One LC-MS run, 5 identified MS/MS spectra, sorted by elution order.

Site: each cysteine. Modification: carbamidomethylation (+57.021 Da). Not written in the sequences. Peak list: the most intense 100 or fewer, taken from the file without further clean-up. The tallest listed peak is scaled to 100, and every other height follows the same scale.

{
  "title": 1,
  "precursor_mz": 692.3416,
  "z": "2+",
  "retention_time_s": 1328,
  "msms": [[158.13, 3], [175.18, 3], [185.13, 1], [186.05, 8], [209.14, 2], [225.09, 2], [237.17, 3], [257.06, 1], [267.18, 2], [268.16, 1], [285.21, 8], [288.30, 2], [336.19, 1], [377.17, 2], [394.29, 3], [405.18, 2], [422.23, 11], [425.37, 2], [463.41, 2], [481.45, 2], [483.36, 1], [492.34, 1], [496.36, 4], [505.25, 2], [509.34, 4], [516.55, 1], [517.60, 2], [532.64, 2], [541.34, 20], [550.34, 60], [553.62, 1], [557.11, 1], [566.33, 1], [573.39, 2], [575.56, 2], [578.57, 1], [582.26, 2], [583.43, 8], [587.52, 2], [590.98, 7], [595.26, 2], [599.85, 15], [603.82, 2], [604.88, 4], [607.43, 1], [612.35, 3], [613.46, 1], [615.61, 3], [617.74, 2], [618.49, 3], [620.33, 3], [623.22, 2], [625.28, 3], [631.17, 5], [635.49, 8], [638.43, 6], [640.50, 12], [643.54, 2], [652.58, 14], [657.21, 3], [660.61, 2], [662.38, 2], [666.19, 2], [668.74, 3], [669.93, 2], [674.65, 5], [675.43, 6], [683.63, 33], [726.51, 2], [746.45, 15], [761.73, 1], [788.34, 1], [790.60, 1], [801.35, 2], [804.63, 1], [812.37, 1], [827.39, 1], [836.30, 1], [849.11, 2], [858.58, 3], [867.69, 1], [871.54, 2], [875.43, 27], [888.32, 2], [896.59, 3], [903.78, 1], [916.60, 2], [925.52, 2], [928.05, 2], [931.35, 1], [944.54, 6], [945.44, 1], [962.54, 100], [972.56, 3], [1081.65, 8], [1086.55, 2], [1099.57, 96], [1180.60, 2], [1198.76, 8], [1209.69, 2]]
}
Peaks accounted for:
- y8, 962.54
- y9, 1099.57
- y9 2+, 550.34
- precursor-H2O 2+, 683.63
- y7, 875.43
- y9-H2O 2+, 541.34
- y10 2+, 599.85
- y6, 746.45
- b4, 422.23
- b3, 285.21
- y5, 583.43
- y10, 1198.76
- b2, 186.05
- y9-H2O, 1081.65
- y11 2+, 635.49
- y8-H2O, 944.54
- b6, 638.43
- y4, 496.36
- b5, 509.34
- a4, 394.29
- y1, 175.18
- b6-H2O, 620.33
- y3, 425.37
- b11, 1209.69
- b7, 801.35
- y2, 288.30
- y8-H2O 13C, 945.44
ID: NAVHSEYSAHLR - high
Modified residues: none | Mass error: -0.3 ppm | Explained intensity: 72% | Bonds covered: 11 of 11

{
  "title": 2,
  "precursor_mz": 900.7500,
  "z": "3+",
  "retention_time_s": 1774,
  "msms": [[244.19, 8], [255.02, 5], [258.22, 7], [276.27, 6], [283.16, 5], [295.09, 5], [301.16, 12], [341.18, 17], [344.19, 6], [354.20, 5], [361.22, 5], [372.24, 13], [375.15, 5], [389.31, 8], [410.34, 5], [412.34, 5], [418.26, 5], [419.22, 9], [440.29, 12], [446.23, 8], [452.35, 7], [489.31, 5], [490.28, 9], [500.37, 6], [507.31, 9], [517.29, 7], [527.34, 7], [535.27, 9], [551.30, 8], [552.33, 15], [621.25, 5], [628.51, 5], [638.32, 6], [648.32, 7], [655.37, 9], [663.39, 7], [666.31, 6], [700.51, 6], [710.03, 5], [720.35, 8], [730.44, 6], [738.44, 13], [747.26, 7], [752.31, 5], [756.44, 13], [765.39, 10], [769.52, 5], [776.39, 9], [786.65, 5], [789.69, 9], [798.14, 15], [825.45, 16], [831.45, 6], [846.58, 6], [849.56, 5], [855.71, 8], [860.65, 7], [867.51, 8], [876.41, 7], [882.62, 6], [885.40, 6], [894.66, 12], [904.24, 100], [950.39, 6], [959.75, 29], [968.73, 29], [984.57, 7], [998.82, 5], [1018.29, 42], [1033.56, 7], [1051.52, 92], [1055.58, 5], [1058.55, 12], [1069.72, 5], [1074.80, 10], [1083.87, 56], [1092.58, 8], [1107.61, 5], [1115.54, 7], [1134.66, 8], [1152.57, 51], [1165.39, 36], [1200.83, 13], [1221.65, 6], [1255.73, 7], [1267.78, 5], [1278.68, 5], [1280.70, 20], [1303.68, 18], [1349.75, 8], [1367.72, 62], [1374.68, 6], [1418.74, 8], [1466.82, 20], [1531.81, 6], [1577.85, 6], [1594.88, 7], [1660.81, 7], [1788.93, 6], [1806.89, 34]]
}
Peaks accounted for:
- y16 2+, 904.24
- y9, 1051.52
- y12, 1367.72
- y19 2+, 1083.87
- y10, 1152.57
- y18 2+, 1018.29
- y20 2+, 1165.39
- y16, 1806.89
- y17-H2O 2+, 959.75
- y17 2+, 968.73
- y11, 1280.70
- y13, 1466.82
- y5 2+, 341.18
- y7, 825.45
- y4, 552.33
- y14 2+, 798.14
- y6, 738.44
- y21 2+, 1200.83
- b5, 372.24
- b4, 301.16
- y19-H2O 2+ or b21 2+, 1074.80
- b8, 765.39
- a6, 507.31
- b6, 535.27
- y12-H2O, 1349.75
- y10-H2O, 1134.66
- y15 2+, 855.71
- y3, 389.31
- y6-H2O, 720.35
- y9-H2O, 1033.56
- b9-H2O, 876.41
- y5-H2O, 663.39
- b6-H2O, 517.29
- y14, 1594.88
- y2-H2O, 258.22
- b7-H2O, 648.32
- b7, 666.31
- a5, 344.19
- a7, 638.32
- y2, 276.27
- y14-NH3, 1577.85
- y16-H2O, 1788.93
- b5-H2O, 354.20
- b4-H2O, 283.16
ID: GAGDAYMVEPDQVSKTPESGEYIEK - high
Modified residues: none | Mass error: +0.3 ppm | Explained intensity: 69% | Bonds covered: 19 of 24

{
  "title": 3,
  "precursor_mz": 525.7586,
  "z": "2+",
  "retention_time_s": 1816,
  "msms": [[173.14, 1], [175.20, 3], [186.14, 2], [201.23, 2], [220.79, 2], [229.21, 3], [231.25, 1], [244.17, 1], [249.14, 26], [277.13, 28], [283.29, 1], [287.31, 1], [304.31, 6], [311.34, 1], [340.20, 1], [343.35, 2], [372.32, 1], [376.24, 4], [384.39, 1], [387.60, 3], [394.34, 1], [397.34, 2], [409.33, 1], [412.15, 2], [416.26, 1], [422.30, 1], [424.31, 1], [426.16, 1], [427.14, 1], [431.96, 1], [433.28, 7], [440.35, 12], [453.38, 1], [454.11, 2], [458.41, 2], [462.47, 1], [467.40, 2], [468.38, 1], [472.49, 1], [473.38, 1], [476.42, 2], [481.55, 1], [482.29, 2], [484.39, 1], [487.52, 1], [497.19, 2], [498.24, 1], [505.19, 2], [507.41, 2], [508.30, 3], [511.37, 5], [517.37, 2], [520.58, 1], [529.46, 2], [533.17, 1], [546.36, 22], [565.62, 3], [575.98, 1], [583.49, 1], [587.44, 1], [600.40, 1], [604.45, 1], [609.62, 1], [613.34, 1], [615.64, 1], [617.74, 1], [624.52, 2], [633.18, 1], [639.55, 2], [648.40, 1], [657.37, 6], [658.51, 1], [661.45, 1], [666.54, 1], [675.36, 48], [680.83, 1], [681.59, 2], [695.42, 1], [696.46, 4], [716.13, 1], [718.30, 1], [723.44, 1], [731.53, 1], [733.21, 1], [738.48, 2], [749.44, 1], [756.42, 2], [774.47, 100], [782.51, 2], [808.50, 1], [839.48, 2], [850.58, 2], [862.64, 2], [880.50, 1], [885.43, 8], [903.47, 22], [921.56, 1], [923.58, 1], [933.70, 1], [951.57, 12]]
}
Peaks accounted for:
- y6, 774.47
- y5, 675.36
- b2, 277.13
- a2, 249.14
- y7, 903.47
- y4, 546.36
- y7-H2O, 885.43
- y3, 433.28
- y2, 304.31
- y5-H2O, 657.37
- b3, 376.24
- y1, 175.20
- y5-H2O 13C, 658.51
ID: FEVELEER - high
Modified residues: none | Mass error: -0.3 ppm | Explained intensity: 65% | Bonds covered: 7 of 7

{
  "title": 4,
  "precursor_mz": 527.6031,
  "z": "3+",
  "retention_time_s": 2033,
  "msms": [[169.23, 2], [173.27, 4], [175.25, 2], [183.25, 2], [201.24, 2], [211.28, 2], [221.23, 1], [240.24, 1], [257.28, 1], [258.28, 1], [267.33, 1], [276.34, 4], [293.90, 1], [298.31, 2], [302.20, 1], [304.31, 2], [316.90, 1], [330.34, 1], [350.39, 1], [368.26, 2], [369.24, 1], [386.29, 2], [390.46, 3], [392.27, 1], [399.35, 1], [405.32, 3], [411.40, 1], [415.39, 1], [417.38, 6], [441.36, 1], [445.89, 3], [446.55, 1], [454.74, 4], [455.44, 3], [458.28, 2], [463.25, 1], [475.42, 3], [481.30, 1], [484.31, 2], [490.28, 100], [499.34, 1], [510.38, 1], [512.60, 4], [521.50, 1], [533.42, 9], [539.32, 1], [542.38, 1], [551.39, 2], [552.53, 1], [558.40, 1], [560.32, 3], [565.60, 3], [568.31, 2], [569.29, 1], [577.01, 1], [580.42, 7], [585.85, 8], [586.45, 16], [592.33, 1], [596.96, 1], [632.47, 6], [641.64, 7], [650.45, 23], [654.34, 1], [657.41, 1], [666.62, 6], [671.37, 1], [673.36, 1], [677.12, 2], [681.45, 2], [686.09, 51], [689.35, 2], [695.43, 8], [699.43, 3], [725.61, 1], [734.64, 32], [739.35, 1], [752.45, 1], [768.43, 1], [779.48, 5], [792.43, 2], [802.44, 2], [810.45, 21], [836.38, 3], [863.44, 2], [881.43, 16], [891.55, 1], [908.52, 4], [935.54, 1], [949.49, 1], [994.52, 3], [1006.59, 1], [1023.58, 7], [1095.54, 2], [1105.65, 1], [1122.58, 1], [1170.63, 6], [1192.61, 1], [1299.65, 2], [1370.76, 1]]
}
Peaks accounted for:
- y12 3+, 490.28
- y11 2+, 686.09
- y12 2+, 734.64
- y10 2+, 650.45
- y4, 533.42
- y9 2+, 585.85
- y8, 1023.58
- y9, 1170.63
- y5, 632.47
- y6, 779.48
- y7, 908.52
- y8 2+, 512.60
- y7 2+, 454.74
- y2, 276.34
- y3, 405.32
- y7-H2O 2+, 445.89
- y6 2+, 390.46
- b8 2+, 475.42
- y10, 1299.65
ID: LPAEFDEFVKETR - high
Modified residues: none | Mass error: -0.5 ppm | Explained intensity: 59% | Bonds covered: 11 of 12

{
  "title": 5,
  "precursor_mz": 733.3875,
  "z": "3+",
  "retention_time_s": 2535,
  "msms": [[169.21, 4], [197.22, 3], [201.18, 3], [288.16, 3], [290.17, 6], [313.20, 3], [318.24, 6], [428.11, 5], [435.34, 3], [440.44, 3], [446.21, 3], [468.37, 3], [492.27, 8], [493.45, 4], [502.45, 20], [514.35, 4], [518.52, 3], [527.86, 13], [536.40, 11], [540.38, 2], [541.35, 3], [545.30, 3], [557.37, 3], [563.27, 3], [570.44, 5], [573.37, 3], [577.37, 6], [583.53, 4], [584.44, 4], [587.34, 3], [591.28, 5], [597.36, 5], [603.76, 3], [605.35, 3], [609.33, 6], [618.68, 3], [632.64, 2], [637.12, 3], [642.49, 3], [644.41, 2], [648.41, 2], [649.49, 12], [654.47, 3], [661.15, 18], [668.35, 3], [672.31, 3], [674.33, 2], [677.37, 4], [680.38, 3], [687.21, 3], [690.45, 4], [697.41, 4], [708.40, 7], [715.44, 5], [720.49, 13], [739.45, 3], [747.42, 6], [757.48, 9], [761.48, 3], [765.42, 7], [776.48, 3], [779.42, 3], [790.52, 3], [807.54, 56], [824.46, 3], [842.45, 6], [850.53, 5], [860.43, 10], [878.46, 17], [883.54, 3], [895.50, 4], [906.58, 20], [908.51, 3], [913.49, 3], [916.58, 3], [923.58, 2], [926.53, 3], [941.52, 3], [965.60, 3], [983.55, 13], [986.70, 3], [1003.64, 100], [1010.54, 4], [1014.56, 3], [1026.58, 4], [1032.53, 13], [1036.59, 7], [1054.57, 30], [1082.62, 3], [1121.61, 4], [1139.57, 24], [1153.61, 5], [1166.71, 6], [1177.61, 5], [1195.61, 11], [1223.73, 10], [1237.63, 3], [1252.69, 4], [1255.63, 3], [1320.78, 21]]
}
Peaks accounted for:
- y9, 1003.64
- y7, 807.54
- y12, 1320.78
- y9 2+, 502.45
- y8, 906.58
- y12 2+, 661.15
- b9, 878.46
- y6, 720.49
- b11, 1032.53
- y5, 649.49
- b12, 1195.61
- y4, 536.40
- y11, 1223.73
- b9-H2O, 860.43
- b8, 765.42
- b7, 708.40
- b8-H2O, 747.42
- b6, 609.33
- y10, 1166.71
- b6-H2O, 591.28
- b12-H2O, 1177.61
- b5, 446.21
- b11-H2O, 1014.56
- y7-NH3, 790.52
- b3, 288.16
- y3, 435.34
ID: TGESAYVGLPGYPVSALTIFR - high
Modified residues: none | Mass error: -0.6 ppm | Explained intensity: 54% | Bonds covered: 15 of 20

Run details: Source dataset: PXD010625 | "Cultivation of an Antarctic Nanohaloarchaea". Experimental condition: run type: fraction series; organism: Candidatus Nanohaloarchaeum antarcticus with Halorubrum lacusprofundi (enrichment co-culture); material: cells (whole cell protein extract); extract: SDS-PAGE gel slice, in-gel trypsin digest; fraction: gel slice 95-175 kDa. Proteolysis: trypsin. Analysis was carried out on Orbitrap Fusion Lumos. Fragment masses are of low resolution, good to about 0.5 m/z.